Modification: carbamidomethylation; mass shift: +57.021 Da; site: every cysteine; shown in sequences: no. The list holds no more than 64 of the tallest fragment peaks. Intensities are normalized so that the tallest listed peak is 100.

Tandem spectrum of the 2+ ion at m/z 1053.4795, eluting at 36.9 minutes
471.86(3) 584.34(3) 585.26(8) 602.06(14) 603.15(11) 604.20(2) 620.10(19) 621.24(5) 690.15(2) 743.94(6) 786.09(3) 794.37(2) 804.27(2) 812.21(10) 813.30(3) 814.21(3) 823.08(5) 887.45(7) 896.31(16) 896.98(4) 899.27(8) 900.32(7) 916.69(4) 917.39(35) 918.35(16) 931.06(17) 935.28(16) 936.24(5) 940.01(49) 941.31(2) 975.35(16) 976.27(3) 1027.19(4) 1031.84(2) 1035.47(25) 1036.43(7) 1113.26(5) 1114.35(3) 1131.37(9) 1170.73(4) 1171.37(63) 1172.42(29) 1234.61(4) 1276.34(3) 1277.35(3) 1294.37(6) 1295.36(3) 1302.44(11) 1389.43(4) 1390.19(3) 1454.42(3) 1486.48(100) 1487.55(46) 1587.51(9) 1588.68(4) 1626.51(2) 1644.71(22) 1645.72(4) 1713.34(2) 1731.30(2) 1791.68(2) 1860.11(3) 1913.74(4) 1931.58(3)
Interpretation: NISFGTPSMPVYCNYEAR (99%)
PTMs: only the fixed ones
Elemental formula: C92H136N24O29S2
Precursor error: +4.7 ppm
Bond coverage: 12 of 17
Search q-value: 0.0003
Taxon: Akkermansia muciniphila
Annotated peaks:
1486.48: y12+
1171.37: y9+
940.01: y16++
1487.55: y12+ isotope
917.39: b9-H2O+
1172.42: y9+ isotope
1644.71: y14+
620.10: b6+
935.28: b9+
896.31: y15++
918.35: b9-H2O+ isotope
975.35: y7+
602.06: b6-H2O+
1302.44: y10+
812.21: y6+
1587.51: y13+
1131.37: b11+
1294.37: b12+
936.24: b9+ isotope
621.24: b6+ isotope
1389.43: y11+
1588.68: y13+ isotope
1645.72: y14+ isotope
1913.74: b17-H2O+
1931.58: b17+
976.27: y7+ isotope
813.30: y6+ isotope
1454.42: b13+
1295.36: b12+ isotope
1791.68: y15+
1626.51: y14-H2O+
804.27: b8+

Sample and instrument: The sample was prepared from Akkermansia muciniphila ATCC BAA-835. The sample: strain: Muc T (ATCC BAA-835); material: cells; genotype: wild type; medium: basal medium with 0.5% purified mucin; time: 15 h. The protein sample was treated with trypsin for digestion. Setup: LTQ Orbitrap, CID. Fragments were measured at unit resolution, so match them within 0.5 m/z.